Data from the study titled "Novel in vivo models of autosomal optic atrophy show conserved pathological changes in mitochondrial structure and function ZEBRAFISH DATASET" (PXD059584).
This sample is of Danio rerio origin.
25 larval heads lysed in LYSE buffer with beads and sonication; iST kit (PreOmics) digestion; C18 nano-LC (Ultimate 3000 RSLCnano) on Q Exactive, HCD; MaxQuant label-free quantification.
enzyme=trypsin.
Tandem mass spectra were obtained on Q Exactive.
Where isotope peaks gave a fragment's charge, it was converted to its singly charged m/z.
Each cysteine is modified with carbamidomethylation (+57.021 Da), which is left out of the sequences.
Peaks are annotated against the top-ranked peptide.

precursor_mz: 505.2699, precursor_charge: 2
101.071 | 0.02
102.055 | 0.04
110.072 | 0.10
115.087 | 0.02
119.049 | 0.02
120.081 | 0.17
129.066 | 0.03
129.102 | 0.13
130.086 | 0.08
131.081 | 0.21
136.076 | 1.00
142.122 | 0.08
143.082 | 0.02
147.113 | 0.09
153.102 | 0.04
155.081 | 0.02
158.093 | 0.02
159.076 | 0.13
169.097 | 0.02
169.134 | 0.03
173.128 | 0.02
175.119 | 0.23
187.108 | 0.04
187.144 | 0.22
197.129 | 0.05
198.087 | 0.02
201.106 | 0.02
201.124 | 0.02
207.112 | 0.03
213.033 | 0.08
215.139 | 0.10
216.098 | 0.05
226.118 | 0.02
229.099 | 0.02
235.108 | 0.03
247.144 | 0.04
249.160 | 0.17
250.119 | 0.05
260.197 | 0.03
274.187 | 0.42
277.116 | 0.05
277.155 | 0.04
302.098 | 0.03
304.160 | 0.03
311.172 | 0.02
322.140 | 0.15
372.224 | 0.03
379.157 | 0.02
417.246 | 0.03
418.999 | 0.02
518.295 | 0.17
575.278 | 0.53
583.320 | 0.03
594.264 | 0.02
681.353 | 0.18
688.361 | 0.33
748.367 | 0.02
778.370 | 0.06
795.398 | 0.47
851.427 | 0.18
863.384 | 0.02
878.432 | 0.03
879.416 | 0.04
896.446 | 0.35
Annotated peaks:
175.12 → y1
304.16 → y2
417.25 → y3
518.30 → y4
681.35 → y5
795.40 → y6
896.45 → y7
215.14 → b2
158.09 → y1-NH3
778.37 → y6-NH3
878.43 → y7-H2O
879.42 → y7-NH3
197.13 → b2-H2O
311.17 → b3-H2O
575.28 → b5-H2O
688.36 → b6-H2O
187.14 → a2
198.09 → internal TN-H2O
216.10 → internal TN
102.06 → imm. E
136.08 → imm. Y
Sequence: ITNYTIER, probability 99%
Molecular formula: C44H72N12O15
Calculated mass: 1008.5240 Da
Precursor error: +1.2 ppm
Protein match: Titin isoform X1 (ttn.1, A0AC58GHJ4)
Protein positions: 10528-10535
Neutral mass: 1008.525 Da
Order not fixed by the main ion series: none